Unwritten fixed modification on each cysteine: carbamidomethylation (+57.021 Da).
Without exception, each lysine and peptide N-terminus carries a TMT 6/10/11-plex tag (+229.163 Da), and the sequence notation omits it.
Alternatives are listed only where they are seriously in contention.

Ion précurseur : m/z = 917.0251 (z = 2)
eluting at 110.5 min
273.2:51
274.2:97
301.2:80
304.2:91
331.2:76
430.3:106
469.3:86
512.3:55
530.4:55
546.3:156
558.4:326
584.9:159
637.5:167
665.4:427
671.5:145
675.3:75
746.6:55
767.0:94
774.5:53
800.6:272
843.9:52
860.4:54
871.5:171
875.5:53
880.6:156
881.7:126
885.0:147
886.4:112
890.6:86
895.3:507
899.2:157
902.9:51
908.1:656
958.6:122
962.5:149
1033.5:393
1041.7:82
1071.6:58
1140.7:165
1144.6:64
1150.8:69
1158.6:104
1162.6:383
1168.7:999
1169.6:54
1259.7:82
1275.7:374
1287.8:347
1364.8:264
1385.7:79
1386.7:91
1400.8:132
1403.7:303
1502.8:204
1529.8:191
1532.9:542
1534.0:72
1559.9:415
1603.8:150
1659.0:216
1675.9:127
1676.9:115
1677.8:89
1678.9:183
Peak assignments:
y2+ +VR: 274.2
y10+: 1071.6
y11+ +P: 1168.7
y11++: 584.9
y13+ +PV: 1364.8
y15+ +PA: 1532.9
y15++: 767.0
b1+ +A: 301.2
b3+ +PA: 469.3
b5+ +PV: 665.4
b14+: 1559.9
b15+ +V: 1659.0
y11-H2O+: 1150.8
a1+: 273.2
a5+: 637.5
parent-H2O++: 908.1
y11+ iso1: 1169.6
y15+ iso1: 1534.0
Suggested sequence: APAPVPPGTVTQVDVR 90%
Theoretical neutral mass: 1832.0359 Da | Precursor mass error: -0.1 ppm | Explained intensity: 39% | Backbone bonds with an ion: 6 of 15 | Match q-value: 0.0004 | Protein match: Epidermal growth factor receptor kinase substrate 8 (Eps8, Q08509) | Location: 215-230 | Neutral mass: 1832.036 Da | Order not fixed by the main ion series: P2-A3, P4-V5, P7-D14

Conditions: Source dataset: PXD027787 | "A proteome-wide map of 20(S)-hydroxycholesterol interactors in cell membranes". The sample was prepared from Mus musculus. Recorded for this sample: strain: NIH3T3; material: cell lysate; extract: biotinylated 20(S)-hydroxycholesterol probe pulldown; method: TMT6plex labelling, real-time search. Enzymatic digestion was performed using trypsin. Fragmentation = CID. Low-resolution MS/MS; allow 0.5 m/z on fragment masses.